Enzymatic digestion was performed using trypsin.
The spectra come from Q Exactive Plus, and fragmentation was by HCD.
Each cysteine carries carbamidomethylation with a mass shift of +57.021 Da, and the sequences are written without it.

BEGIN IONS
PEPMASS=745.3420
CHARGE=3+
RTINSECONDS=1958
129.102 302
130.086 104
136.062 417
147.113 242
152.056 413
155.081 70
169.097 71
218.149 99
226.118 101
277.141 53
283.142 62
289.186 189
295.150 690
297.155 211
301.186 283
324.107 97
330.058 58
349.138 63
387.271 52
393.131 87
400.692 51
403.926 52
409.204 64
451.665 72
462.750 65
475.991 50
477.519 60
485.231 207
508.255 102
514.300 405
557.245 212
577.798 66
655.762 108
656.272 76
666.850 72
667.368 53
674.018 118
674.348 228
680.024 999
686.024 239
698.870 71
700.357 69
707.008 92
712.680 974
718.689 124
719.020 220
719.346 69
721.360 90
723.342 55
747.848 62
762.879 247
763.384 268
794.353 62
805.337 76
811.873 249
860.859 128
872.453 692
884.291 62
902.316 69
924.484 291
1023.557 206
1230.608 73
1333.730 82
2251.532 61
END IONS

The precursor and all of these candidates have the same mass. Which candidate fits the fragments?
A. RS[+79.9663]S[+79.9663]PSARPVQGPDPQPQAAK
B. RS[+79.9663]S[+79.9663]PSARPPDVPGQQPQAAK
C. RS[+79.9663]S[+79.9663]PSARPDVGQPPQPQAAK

Best fit: B
Ion matches (b and y): 10 for A, 14 for B and 10 for C.

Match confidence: 0.95
Annotated peaks:
712.680  precursor-H3PO4 3+
872.453  y17 2+
514.300  y5
129.102  y1-H2O
924.484  y9
811.873  b15-H3PO4 2+
147.113  y1
557.245  b10-H3PO4 2+
297.155  internal PQA
1023.557  y10
289.186  y3
860.859  b15 2+
655.762  b11 2+
130.086  y1-NH3
218.149  y2
324.107  b2
393.131  b3-H3PO4
666.850  y13 2+
451.665  b7 2+
902.316  b7
462.750  y9 2+
409.204  internal PPDV
747.848  b14-H3PO4 2+